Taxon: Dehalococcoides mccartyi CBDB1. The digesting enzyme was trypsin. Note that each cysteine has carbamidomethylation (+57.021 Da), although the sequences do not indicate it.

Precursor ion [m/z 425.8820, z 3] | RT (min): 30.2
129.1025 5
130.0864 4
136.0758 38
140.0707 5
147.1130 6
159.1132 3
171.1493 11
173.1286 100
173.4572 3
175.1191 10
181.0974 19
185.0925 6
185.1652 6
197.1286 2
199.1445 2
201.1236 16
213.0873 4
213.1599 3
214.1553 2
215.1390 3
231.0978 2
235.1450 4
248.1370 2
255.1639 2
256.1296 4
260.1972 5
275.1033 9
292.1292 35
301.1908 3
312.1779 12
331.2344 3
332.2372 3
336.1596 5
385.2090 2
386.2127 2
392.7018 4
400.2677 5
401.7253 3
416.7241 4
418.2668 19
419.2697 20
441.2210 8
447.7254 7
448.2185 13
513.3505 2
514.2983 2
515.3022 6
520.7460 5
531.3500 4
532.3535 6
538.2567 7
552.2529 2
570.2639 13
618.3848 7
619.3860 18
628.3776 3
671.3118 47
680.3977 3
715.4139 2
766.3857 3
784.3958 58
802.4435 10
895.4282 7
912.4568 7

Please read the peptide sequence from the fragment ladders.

The 3+ precursor ion, m/z 425.8820, has neutral mass 1274.624 Da.

With water plus a proton (19.018) as the starting point, the y ladder from the C-terminus reads:
y1 175.1191: +156.1013 = R
y2 312.1779: +137.0588 = H
y3 441.2210: +129.0431 = E
y4 570.2639: +129.0429 = E
y5 671.3118: +101.0479 = T
y6 784.3958: +113.0840 = L/I
y7 912.4568: +128.0610 = Q
Between the last y ion and the whole peptide (MH+): 363.17 = an open gap

Reading, N- to C-terminus: {363.17}QLTEEHR (unresolved stretches are given as masses). I and L are not distinguished.

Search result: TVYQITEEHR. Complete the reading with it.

TVY accounts for the 363.17 gap (calc. 363.179).
The whole peptide comes to 1274.626 Da, against 1274.624 measured.

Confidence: 0.99
Identified fragments: 175.12 = y1, 312.18 = y2, 441.22 = y3, 570.26 = y4, 671.31 = y5, 336.16 = y5²⁺, 784.40 = y6, 392.70 = y6²⁺, 912.46 = y7, 201.12 = b2, 552.25 = y4-H2O, 766.39 = y6-H2O, 895.43 = y7-NH3, 447.73 = y7-H2O²⁺, 448.22 = y7-NH3²⁺, 173.13 = a2, 197.13 = int IT-H2O, 213.09 = int TE-H2O, 215.14 = int IT, 231.10 = int TE, 292.13 = int YQ, 136.08 = imm. Y